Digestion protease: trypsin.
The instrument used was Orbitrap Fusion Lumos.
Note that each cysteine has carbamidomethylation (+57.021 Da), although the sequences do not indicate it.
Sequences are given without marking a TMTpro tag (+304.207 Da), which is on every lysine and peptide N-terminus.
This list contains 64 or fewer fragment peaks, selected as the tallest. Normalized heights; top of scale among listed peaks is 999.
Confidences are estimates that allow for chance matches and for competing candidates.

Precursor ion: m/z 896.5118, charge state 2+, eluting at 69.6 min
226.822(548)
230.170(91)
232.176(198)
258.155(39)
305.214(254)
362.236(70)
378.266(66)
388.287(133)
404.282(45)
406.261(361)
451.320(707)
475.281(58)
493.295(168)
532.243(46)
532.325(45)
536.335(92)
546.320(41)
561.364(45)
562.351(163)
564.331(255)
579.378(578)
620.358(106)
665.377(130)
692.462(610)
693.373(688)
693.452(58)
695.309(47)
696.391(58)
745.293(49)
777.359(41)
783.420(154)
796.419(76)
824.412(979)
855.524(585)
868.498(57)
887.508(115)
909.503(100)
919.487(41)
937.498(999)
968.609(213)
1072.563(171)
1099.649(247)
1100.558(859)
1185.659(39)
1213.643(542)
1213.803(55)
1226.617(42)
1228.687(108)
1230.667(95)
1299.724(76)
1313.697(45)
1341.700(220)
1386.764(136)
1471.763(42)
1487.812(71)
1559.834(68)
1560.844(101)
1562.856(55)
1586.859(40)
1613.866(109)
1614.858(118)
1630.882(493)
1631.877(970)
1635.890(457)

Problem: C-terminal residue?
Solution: Residue: lysine (K).

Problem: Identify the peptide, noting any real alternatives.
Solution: TSAEMLYLQK
Confidence in the match: very high, 99%

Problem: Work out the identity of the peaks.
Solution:
305.214	whole tag
378.266	a1
406.261	b1
451.320	y1
475.281	b2-H2O
493.295	b2
536.335	a3
546.320	b3-H2O
561.364	y2-H2O
562.351	y2-NH3
564.331	b3
579.378	y2
665.377	a4
692.462	y3
693.373	b4
796.419	a5
824.412	b5
855.524	y4
887.508	precursor-H2O++
909.503	a6
919.487	b6-H2O
937.498	b6
968.609	y5
1072.563	a7
1099.649	y6
1100.558	b7
1213.643	b8
1228.687	y7
1299.724	y8
1341.700	b9
1386.764	y9

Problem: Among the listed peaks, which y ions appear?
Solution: y1, y2, y3, y4, y5, y6, y7, y8 and y9.

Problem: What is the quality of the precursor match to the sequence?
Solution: Calculated m/z: 896.5122; error: -0.4 ppm.